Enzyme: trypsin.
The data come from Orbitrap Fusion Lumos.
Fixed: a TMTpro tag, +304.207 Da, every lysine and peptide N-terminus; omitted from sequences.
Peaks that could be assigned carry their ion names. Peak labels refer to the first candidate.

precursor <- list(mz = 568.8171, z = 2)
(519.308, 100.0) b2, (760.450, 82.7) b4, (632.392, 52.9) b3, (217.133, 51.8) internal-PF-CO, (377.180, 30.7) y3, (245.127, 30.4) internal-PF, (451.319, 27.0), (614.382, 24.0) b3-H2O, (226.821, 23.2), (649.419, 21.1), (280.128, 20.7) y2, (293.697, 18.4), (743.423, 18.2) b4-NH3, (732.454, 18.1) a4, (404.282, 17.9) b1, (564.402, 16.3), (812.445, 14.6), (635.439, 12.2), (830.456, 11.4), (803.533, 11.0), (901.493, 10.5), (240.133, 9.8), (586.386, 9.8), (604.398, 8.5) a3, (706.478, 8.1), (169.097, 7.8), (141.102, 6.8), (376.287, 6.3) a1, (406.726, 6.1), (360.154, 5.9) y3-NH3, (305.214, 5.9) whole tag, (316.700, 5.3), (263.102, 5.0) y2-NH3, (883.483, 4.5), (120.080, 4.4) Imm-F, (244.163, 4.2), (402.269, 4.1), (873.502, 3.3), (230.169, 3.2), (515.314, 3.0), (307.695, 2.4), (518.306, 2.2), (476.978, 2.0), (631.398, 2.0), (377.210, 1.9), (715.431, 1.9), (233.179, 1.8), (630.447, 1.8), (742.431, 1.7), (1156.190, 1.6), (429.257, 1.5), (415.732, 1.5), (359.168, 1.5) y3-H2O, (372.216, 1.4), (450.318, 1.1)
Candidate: VDLQPFN
Probability correct: 95%
Modified residues: only the fixed ones
Theoretical neutral mass: 1135.6198 Da
Intensity explained: 65%
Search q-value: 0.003
Observed mass: 1135.620 Da